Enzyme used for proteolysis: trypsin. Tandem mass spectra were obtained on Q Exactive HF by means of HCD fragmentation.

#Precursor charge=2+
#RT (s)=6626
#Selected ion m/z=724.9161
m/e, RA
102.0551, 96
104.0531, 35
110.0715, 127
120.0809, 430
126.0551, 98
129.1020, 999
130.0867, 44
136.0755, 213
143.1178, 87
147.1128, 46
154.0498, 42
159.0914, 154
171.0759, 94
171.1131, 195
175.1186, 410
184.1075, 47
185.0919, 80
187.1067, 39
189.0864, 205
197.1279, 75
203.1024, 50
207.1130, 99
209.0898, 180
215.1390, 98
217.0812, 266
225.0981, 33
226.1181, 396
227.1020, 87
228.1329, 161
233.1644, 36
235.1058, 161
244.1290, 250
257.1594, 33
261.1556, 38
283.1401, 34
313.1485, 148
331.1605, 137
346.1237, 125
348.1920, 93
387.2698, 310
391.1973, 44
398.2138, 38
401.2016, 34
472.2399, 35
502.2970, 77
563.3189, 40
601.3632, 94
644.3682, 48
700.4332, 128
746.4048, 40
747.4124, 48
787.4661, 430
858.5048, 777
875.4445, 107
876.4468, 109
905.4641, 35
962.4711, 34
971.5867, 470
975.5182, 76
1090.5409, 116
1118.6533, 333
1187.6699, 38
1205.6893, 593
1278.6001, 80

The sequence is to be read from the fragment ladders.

At charge 2+, a precursor m/z of 724.9161 gives a neutral mass of 1447.818 Da.

y ladder as read from the C-terminus, with water plus a proton (19.018) as the base:
y1 175.1186: +156.1008 = R
y3 387.2698: +212.1512 = a gap (could be L/I + V, in either order)
y4 502.2970: +115.0272 = D
y5 601.3632: +99.0662 = V
y6 700.4332: +99.0700 = V
y7 787.4661: +87.0329 = S
y8 858.5048: +71.0387 = A
y9 971.5867: +113.0819 = L/I
y10 1118.6533: +147.0666 = F
y11 1205.6893: +87.0360 = S
Spacing between the final y ion and MH+: 243.14 = a gap (could be D + K, or R + S, in either order)

b fragments, read from the N-terminus, starting with one proton (1.007):
b2 244.1290: +243.1217 = a gap (could be D + K, or R + S, in either order)
b3 331.1605: +87.0315 = S

The steps fix {243.1217}SFLASVVD{212.1512}R, where a mass stands for residues that they leave open. Mass does not tell L from I, so L stands for either.

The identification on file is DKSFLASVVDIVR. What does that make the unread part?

243.1217 = DK (calculated 243.122)
212.1512 = IV (calculated 212.152)
Whole peptide: calculated 1447.803 Da, measured 1447.818.

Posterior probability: 99%
Peak labels: immonium F 120.0809; y1 175.1186; internal-SV 187.1067; internal-SF-CO 207.1130; b2-H2O 226.1181; b2-NH3 227.1020; internal-SF 235.1058; b2 244.1290; y2-NH3 257.1594; b3-H2O 313.1485; b3 331.1605; internal-SFL 348.1920; y3 387.2698; internal-SVVD 401.2016; y4 502.2970; y5 601.3632; y6 700.4332; y7 787.4661; y8 858.5048; y9 971.5867; y10 1118.6533; y11-H2O 1187.6699; y11 1205.6893